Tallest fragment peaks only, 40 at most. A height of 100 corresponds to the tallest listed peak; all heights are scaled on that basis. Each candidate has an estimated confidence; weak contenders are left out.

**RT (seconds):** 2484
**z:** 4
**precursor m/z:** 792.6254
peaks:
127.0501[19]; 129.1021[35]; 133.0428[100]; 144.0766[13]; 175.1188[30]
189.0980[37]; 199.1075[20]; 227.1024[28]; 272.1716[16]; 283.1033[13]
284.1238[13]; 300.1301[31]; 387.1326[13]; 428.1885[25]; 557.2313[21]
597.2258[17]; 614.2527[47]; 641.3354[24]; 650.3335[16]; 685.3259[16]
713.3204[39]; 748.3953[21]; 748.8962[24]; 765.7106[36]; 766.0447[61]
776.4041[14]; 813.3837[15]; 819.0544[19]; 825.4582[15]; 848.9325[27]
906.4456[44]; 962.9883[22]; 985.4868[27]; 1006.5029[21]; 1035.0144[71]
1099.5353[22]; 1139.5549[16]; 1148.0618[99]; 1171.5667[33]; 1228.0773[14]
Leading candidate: [Carbamidomethyl]-NQQEGVC[Carbamidomethyl]PEGSIDNSPVKWC[Carbamidomethyl]ALSHLER
Match confidence: moderate
Alternatives: nothing close
Neutral mass: 3166.472 Da
Fragment matches:
133.0428 → Imm-C(cam)
1148.0618 → y20++
1035.0144 → y18++
766.0447 → y20+++ iso1
614.2527 → b5
906.4456 → y15++
713.3204 → b6
765.7106 → y20+++
1171.5667 → y9
300.1301 → b2
175.1188 → y1
227.1024 → internal-PE
848.9325 → y14++
985.4868 → y8
428.1885 → b3
748.8962 → y12++ iso1
641.3354 → y5
962.9883 → y16++
1099.5353 → y19++
557.2313 → b4
1006.5029 → y17++
748.3953 → y12++
199.1075 → internal-PE-CO
819.0544 → y21+++
597.2258 → b5-NH3
1139.5549 → y20-NH3++
685.3259 → a6
650.3335 → y10++
825.4582 → y7
1228.0773 → y21++
387.1326 → internal-C[Carbamidomethyl]PE
144.0766 → a1
283.1033 → b2-NH3
284.1238 → internal-PEG

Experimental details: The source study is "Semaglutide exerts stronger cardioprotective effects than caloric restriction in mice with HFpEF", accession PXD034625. Species sampled: Mus musculus. Sample details: material: blood plasma. Proteins were proteolysed with trypsin. How were the ions fragmented? By HCD.